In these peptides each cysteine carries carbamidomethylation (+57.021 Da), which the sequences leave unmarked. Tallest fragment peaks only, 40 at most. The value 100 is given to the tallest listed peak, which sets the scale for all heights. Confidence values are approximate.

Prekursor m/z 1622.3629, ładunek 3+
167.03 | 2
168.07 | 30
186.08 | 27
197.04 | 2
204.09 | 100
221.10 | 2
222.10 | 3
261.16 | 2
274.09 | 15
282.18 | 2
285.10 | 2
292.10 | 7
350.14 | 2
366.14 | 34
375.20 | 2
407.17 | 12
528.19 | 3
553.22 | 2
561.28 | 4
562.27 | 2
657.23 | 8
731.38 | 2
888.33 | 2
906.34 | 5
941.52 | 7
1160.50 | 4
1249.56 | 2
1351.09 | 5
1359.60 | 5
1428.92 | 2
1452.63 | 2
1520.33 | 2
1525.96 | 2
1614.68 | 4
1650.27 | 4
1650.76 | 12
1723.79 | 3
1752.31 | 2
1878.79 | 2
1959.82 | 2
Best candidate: unassigned

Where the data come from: Digestion of the proteins employed trypsin. The spectra were recorded with HCD fragmentation.